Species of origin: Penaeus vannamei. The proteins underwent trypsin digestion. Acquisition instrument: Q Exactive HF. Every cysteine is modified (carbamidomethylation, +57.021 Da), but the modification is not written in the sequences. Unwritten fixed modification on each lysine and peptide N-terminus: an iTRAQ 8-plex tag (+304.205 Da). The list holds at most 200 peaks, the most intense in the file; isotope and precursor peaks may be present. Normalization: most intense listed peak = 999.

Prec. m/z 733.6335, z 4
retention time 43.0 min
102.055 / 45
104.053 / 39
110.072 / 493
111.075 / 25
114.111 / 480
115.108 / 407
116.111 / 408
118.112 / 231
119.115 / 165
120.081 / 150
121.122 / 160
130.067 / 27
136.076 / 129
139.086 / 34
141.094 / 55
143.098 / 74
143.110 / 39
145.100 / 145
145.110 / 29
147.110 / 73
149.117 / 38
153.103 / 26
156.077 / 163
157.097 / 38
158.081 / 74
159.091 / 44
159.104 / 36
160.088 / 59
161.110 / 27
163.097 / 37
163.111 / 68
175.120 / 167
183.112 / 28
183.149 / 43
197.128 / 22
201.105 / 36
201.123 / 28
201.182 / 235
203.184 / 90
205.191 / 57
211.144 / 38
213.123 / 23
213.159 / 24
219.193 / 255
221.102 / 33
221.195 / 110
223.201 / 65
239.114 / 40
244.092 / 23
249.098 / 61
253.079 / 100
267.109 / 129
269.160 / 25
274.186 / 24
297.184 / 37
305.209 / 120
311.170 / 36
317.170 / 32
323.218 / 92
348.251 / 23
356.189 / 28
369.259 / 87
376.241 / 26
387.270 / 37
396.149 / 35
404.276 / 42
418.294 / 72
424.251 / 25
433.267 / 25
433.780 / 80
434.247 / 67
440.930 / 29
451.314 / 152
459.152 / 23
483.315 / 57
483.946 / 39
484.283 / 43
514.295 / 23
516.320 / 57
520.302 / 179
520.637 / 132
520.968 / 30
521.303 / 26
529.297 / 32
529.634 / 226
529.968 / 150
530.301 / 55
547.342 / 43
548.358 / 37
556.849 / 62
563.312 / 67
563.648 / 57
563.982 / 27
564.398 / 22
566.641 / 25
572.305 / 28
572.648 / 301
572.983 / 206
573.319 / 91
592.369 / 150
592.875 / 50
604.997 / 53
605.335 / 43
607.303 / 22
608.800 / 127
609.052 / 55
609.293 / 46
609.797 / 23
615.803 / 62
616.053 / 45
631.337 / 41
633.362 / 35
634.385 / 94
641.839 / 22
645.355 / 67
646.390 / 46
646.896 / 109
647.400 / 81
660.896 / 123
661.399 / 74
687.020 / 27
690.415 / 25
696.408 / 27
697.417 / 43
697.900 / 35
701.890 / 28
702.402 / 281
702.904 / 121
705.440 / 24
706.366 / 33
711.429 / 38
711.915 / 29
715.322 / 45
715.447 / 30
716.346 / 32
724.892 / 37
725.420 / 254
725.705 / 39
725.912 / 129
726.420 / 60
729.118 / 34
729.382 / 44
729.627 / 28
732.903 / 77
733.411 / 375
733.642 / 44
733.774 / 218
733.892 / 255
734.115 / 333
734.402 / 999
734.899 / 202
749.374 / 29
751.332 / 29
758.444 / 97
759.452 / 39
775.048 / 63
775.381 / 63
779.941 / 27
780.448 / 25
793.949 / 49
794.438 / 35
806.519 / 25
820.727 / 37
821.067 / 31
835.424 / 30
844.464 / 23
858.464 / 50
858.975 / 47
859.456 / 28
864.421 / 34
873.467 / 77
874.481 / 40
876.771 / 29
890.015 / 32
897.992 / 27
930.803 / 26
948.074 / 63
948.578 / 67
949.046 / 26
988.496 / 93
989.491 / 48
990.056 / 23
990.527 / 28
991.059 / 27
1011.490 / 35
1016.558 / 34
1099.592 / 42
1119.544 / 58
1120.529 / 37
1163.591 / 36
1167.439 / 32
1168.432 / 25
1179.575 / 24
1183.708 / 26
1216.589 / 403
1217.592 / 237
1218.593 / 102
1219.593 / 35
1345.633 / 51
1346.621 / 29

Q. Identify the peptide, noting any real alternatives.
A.
  KEVFAHEHEPMDDLEEIVR [confident, 99%]

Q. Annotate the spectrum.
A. 110.072 = imm(H), 114.111 = reporter ion, 116.111 = reporter ion, 115.108 = reporter ion, 1216.589 = y10, 572.648 = b9^3+, 725.420 = b7^2+, 1217.592 = y10 isotope, 118.112 = reporter ion, 529.634 = b8^3+, 572.983 = b9^3+ isotope, 175.120 = y1, 119.115 = reporter ion, 121.122 = reporter ion, 592.369 = b5^2+, 529.968 = b8^3+ isotope, 608.800 = y10^2+, 660.896 = b6^2+, 1218.593 = y10 2nd isotope, 758.444 = y6, 988.496 = y8, 573.319 = b9^3+ 2nd isotope, 369.259 = b1^2+, 433.780 = b2^2+, 873.467 = y7, 661.399 = b6^2+ isotope, 645.355 = y5, 556.849 = b4^2+, 1119.544 = y9, 516.320 = y4, 483.315 = b3^2+, 530.301 = b8^3+ 2nd isotope, 604.997 = b10^3+, 1345.633 = y11, 592.875 = b5^2+ isotope, 858.464 = b9^2+, 793.949 = b8^2+, 989.491 = y8 isotope, 102.055 = imm(E), 729.382 = prec-NH3^4+, 605.335 = b10^3+ isotope, 484.283 = b7^3+ isotope, 483.946 = b7^3+, 104.053 = imm(M), 759.452 = y6 isotope, 387.270 = y3, 1219.593 = y10 3rd isotope, 396.149 = internal EHE, 440.930 = b6^3+, 729.627 = prec-NH3^4+ isotope, 897.992 = b10-H2O^2+, 687.020 = b12^3+, 111.075 = imm(H) isotope, 274.186 = y2, 459.152 = internal PMDD

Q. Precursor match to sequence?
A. Using the theoretical m/z of 733.6337, one obtains an error of -0.3 ppm.

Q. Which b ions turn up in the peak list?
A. b1, b2, b3, b4, b5, b6, b7, b8, b9, b10 and b12.